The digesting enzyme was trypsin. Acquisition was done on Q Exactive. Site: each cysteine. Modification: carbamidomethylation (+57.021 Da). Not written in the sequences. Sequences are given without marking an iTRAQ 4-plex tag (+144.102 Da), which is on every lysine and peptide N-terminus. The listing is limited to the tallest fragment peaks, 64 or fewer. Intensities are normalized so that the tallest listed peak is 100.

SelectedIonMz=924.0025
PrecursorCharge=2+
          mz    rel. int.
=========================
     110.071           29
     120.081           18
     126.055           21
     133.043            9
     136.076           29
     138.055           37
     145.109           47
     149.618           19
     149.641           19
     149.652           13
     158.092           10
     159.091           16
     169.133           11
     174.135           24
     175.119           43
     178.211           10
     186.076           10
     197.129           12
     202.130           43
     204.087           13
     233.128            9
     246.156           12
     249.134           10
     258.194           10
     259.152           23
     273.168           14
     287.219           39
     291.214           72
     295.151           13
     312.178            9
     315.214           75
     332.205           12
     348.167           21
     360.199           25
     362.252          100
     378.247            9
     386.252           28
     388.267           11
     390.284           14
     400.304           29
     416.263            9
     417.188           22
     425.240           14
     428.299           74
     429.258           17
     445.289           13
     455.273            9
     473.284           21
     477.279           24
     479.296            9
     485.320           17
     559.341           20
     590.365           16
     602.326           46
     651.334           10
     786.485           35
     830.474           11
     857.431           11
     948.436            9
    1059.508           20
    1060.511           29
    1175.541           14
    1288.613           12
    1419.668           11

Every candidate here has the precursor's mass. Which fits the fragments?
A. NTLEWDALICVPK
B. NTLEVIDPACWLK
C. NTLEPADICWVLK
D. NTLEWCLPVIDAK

Final answer: D, NTLEWCLPVIDAK. In terms of matched b and y ions, the counts are 6 for A, 5 for B, 5 for C and 10 for D.

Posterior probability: 99%
Assigned peaks:
133.043 imm. C(cam)
145.109 intact tag
159.091 imm. W
259.152 b1+
291.214 y1+
332.205 a2+
360.199 b2+
362.252 y2+
425.240 int. PVID
445.289 a3+
455.273 b3-H2O+
473.284 b3+
477.279 y3+
590.365 y4+
602.326 b4+
786.485 y6+
948.436 b6+